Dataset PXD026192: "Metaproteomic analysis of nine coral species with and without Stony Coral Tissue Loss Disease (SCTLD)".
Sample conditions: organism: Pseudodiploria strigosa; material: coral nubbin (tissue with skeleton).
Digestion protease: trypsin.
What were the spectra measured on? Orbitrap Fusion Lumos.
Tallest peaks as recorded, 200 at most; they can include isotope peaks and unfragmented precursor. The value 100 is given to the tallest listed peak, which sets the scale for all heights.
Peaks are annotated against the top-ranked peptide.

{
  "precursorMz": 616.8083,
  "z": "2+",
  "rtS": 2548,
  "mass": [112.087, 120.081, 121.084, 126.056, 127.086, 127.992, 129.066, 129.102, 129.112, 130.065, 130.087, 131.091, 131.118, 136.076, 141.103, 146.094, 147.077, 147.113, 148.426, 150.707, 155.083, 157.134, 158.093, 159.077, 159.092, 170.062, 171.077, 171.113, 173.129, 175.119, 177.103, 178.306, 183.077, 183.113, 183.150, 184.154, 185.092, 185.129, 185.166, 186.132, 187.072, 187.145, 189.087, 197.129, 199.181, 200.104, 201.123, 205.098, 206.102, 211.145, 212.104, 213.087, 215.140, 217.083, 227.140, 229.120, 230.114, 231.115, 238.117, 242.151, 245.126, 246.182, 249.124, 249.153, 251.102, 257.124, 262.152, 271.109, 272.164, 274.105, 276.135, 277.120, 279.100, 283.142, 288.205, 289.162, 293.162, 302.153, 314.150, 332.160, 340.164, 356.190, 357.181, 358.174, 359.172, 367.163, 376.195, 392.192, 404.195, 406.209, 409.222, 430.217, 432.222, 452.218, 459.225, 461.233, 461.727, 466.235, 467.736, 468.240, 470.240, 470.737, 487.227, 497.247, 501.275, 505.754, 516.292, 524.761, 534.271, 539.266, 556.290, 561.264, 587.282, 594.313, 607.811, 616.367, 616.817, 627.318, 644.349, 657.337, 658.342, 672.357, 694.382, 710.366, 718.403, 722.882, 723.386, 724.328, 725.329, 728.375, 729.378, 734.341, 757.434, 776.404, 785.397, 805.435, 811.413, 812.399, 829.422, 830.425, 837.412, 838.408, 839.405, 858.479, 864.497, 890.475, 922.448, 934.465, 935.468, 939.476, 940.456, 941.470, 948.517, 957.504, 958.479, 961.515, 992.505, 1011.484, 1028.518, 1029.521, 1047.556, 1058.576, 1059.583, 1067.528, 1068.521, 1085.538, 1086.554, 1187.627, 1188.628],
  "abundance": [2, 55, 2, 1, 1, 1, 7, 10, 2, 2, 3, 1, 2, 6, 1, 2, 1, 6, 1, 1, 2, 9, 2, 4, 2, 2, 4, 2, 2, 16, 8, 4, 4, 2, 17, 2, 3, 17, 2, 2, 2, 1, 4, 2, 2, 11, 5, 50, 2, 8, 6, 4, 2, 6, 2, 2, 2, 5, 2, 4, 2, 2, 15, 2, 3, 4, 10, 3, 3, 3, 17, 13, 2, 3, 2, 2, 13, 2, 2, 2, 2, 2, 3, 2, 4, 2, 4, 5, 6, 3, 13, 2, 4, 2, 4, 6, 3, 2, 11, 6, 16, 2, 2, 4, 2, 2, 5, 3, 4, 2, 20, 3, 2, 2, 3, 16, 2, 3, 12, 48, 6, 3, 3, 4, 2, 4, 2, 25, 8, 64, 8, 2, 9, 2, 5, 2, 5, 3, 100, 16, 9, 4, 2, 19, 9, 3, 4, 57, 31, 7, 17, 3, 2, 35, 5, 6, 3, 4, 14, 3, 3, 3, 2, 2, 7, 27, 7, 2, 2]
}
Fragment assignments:
m/z 175.119: y1
m/z 262.152: y2
m/z 409.222: y3
m/z 556.290: y4
m/z 657.337: y5
m/z 728.375: y6
m/z 829.422: y7
m/z 1028.518: y9
m/z 1085.538: y10
m/z 205.098: b2
m/z 276.135: b3
m/z 404.195: b4
m/z 158.093: y1-NH3
m/z 245.126: y2-NH3
m/z 392.192: y3-NH3
m/z 539.266: y4-NH3
m/z 710.366: y6-H2O
m/z 811.413: y7-H2O
m/z 812.399: y7-NH3
m/z 406.209: y7-H2O++
m/z 939.476: y8-H2O
m/z 940.456: y8-NH3
m/z 470.240: y8-H2O++
m/z 1011.484: y9-NH3
m/z 505.754: y9-H2O++
m/z 1067.528: y10-H2O
m/z 1068.521: y10-NH3
m/z 534.271: y10-H2O++
m/z 487.227: b5-H2O
m/z 177.103: a2
m/z 129.066: internal-GA
m/z 200.104: internal-AQ
m/z 212.104: internal-QT-H2O
m/z 230.114: internal-QT
m/z 231.115: internal-TF-H2O
m/z 249.124: internal-TF
m/z 257.124: internal-GAQ
m/z 358.174: internal-GAQT
m/z 112.087: Imm-R-NH3
m/z 120.081: Imm-F
m/z 121.084: Imm-F M+1
m/z 206.102: b2 M+1
m/z 470.737: y8-H2O++ M+1
m/z 658.342: y5 M+1
m/z 729.378: y6 M+1
m/z 830.425: y7 M+1
m/z 1029.521: y9 M+1
Best match: FGAQTATFFSR
Confidence in the match: almost certain
Calculated mass: 1231.5986 Da
Share of listed intensity explained: 50%
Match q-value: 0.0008
Residues the ladder does not order: none